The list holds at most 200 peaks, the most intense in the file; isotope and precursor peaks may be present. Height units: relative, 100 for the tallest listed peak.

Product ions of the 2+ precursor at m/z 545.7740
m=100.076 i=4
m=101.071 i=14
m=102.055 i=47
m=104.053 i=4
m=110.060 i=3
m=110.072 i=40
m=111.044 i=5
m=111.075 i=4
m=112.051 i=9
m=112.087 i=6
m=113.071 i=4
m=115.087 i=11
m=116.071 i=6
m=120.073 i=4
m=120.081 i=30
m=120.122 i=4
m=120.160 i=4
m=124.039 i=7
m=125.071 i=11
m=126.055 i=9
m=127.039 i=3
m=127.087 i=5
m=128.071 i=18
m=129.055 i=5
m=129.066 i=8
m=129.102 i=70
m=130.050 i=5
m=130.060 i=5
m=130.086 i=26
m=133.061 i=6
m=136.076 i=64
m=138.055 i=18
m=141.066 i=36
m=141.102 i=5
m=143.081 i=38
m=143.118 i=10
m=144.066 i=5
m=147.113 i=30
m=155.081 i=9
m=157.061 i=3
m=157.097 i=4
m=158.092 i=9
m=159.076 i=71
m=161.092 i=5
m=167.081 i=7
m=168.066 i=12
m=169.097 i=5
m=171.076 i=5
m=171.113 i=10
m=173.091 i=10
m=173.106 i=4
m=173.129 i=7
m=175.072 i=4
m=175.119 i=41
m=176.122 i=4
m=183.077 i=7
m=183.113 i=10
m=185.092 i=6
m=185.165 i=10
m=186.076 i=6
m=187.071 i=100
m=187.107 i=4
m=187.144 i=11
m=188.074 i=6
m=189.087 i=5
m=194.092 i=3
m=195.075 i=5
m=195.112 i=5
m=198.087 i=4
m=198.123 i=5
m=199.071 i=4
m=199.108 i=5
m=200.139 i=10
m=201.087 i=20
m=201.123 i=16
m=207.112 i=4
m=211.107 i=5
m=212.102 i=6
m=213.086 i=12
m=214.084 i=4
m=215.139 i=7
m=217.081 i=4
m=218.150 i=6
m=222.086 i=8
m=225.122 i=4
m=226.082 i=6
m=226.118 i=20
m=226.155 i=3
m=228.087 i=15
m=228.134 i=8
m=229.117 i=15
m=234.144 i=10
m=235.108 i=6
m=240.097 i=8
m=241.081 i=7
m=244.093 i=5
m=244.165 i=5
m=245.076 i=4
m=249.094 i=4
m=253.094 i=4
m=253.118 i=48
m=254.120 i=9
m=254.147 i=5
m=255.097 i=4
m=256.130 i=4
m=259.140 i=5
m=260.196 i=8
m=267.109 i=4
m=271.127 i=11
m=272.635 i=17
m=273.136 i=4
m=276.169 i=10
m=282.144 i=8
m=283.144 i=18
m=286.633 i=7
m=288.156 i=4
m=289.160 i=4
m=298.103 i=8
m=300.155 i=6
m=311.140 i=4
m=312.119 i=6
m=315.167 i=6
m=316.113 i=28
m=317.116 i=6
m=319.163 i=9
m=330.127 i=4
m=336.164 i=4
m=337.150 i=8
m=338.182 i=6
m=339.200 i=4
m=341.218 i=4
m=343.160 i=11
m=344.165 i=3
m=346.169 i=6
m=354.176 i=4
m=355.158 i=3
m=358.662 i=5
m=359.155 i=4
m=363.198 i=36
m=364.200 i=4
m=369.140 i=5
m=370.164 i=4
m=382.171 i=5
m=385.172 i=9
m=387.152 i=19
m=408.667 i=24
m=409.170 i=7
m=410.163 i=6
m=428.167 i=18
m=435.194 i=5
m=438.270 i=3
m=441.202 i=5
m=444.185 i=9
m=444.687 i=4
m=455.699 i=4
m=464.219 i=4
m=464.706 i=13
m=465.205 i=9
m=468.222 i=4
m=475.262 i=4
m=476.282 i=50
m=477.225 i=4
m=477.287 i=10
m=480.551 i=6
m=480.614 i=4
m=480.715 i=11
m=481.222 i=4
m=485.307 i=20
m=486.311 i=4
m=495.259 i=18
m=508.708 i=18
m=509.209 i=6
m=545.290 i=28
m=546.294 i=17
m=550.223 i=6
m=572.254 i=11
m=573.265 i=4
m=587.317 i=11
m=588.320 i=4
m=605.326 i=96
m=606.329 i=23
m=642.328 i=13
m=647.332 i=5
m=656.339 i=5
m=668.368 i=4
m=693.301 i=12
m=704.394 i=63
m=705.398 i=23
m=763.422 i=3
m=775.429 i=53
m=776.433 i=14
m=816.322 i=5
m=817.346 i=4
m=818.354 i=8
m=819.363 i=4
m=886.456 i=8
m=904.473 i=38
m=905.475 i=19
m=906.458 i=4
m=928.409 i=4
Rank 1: GEEAVEISTR
P(correct): 0.99
Chemical formula: C44H75N13O19; Calculated monoisotopic mass: 1089.5302 Da; Error: +3.0 ppm; Bond coverage: 8 of 9; From protein: G patch domain-containing protein 4 (Dmel\CG15561, Q9V9Z8); Protein positions: 82-91; Taxon: Drosophila melanogaster; Precursor neutral mass: 1089.533 Da
Assignments: E immonium (102.055), R-NH3 immonium (112.087), y1-NH3 (158.092), a2 (159.076), y1 (175.119), y1 isotope (176.122), b2 (187.071), b2 isotope (188.074), y2-NH3 (259.140), y2 (276.169), int(EAV-H2O) (282.144), b3-H2O (298.103), int(EAV) (300.155), int(EEA-H2O) (312.119), b3 (316.113), b3 isotope (317.116), int(EEA) (330.127), y3-NH3 (346.169), a4 (359.155), y3 (363.198), y3 isotope (364.200), b4-H2O (369.140), b4 (387.152), y4 (476.282), y4 isotope (477.287), y5-H2O (587.317), y5-H2O isotope (588.320), y5 (605.326), y5 isotope (606.329), y6 (704.394), y6 isotope (705.398), y7 (775.429), y7 isotope (776.433), y8-H2O (886.456), y8 (904.473), y8 isotope (905.475)

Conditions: Source organism: Drosophila melanogaster. The peptides come from proteins digested with trypsin. Instrument: Q Exactive; fragmentation: HCD.